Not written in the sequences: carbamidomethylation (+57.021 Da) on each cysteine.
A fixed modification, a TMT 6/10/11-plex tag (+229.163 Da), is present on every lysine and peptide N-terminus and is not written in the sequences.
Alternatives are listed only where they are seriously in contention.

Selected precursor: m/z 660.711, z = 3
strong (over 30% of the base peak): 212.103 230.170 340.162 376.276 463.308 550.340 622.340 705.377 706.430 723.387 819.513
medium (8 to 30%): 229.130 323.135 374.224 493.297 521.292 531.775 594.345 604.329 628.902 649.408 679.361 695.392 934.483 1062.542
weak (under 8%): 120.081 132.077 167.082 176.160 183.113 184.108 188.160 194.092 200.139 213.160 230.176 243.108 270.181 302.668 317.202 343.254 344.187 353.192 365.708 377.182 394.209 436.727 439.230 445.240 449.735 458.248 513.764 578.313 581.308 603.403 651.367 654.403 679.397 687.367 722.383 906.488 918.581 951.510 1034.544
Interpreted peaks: 120.081 -> imm(F); 184.108 -> internal-PN-CO; 212.103 -> internal-PN; 213.160 -> internal-VL; 230.170 -> cleaved tag; 243.108 -> internal-NQ; 270.181 -> internal-VLG; 317.202 -> b1+; 340.162 -> internal-PNQ; 374.224 -> b2+; 376.276 -> y1+; 439.230 -> internal-PNQV; 463.308 -> y2+; 493.297 -> a3+; 521.292 -> b3+; 550.340 -> y3+; 594.345 -> a4+; 604.329 -> b4-H2O+; 622.340 -> b4+; 649.408 -> y4+; 695.392 -> a5+; 705.377 -> b5-H2O+; 706.430 -> y5+; 723.387 -> b5+; 819.513 -> y6+; 906.488 -> a7+; 918.581 -> y7+; 934.483 -> b7+; 1034.544 -> a8+; 1062.542 -> b8+
Likeliest peptide: SGFTTPNQVLGVSSK
Match probability: 99%
Mods: only the fixed ones
Calculated mass: 1979.1093 Da
Matched intensity: 77%
Cleavages seen: 13 of 14
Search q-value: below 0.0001
Source protein: Microsomal triglyceride transfer protein large subunit (MTTP, P55157)
Position in protein: 199-213
Species: Homo sapiens

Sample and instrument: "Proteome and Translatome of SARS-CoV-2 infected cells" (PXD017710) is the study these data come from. Sample source (organism): Homo sapiens. Experimental condition: run type: fraction series; material: cells; fraction: 7. The digestion used trypsin. For these measurements the instrument was Q Exactive HF and fragmentation was done by HCD.